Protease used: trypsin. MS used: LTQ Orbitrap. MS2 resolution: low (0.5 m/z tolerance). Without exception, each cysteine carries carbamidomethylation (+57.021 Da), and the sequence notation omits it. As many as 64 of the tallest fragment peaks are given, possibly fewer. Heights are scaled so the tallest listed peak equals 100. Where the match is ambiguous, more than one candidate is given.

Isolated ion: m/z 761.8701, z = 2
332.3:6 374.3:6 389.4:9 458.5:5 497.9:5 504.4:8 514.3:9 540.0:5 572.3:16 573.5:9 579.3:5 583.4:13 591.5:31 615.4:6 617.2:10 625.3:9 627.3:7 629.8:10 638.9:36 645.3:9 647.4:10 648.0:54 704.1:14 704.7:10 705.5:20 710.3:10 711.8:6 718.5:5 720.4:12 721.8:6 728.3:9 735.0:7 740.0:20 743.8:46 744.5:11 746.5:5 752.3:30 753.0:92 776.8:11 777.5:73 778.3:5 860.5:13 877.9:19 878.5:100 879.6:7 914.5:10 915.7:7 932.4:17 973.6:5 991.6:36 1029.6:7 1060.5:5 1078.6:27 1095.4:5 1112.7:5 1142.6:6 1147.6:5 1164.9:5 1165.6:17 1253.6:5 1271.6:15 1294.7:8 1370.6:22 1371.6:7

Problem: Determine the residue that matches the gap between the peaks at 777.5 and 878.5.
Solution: That is a gap of 101.0, so it matches threonine (T) (residue mass 101.0).

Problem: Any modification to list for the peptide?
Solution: Yes. Reportable: a heavy SILAC label on K14.

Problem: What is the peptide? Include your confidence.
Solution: IDESSLTGESDHVK[Label:13C(6)]
Match probability: 0.99
Next best: -

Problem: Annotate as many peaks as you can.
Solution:
878.5 y8
753.0 p-H2O^2
777.5 y7
648.0 y12^2
638.9 y12-H2O^2
991.6 y9
591.5 y5
1078.6 y10
1370.6 b13
705.5 y13^2
1165.6 y11
932.4 b9
1271.6 b12
583.4 y11^2
860.5 y8-H2O
720.4 y6
914.5 b9-H2O
728.3 b7-H2O
645.3 b6
389.4 y3 or y7^2
514.3 b5-H2O
1294.7 y12
504.4 y4
1371.6 b13 M+1
915.7 b9-H2O M+1
879.6 y8 M+1
627.3 b6-H2O
746.5 b7
540.0 y10^2
1147.6 y11-H2O
718.5 a7
778.3 y7 M+1
1060.5 y10-H2O
1253.6 b12-H2O
973.6 y9-H2O

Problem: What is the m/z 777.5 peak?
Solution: m/z 777.5 = y7; the last 7 residues (GESDHVK), charge 1+.

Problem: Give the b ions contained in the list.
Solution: b6, b7, b9, b12 and b13.

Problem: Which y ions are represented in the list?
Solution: y4, y5, y6, y7, y8, y9, y10, y11, y12 and y13.